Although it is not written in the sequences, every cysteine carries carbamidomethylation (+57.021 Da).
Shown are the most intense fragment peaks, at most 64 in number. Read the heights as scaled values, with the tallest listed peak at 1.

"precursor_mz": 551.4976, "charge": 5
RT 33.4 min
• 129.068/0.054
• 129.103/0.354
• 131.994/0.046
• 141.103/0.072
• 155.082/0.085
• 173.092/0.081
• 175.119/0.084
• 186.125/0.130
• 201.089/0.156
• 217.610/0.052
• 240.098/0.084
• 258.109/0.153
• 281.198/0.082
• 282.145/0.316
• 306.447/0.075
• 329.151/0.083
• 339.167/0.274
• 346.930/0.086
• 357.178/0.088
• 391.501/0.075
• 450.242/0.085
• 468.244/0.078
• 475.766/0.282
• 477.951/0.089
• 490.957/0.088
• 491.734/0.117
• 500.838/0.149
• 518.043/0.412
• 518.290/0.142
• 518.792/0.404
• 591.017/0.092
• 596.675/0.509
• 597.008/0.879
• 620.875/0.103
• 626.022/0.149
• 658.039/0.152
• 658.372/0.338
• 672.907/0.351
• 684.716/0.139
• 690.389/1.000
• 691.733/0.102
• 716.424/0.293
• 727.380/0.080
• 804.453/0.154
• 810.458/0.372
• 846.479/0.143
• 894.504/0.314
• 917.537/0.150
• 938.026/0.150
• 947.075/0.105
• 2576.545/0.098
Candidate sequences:
  EAVGAEQPPSPASTSSQESKLQKLKR - fairly confident, 90%
PTMs: none; Chemical formula: C116H197N35O42; Monoisotopic mass: 2752.4355 Da; Precursor mass error: +5.8 ppm; Bond coverage: 11 of 25; Protein's organism: Homo sapiens
Assigned peaks:
- 175.119: y1
- 500.838: y8^2
- 672.907: y11^2
- 716.424: y12^2
- 477.951: y12^3
- 810.458: y14^2
- 894.504: y16^2
- 596.675: y16^3
- 938.026: y17^2
- 658.039: y18^3
- 690.389: y19^3
- 201.089: b2
- 357.178: b4
- 620.875: y10-17^2
- 282.145: b3-18
- 339.167: b4-18
- 173.092: a2
- 129.068: internal-GA
- 240.098: internal-EQ-18
- 258.109: internal-EQ
- 597.008: y16^3 13C
- 658.372: y18^3 13C

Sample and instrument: Sample: Homo sapiens. Cleavage enzyme: trypsin. Fragmentation was done with HCD.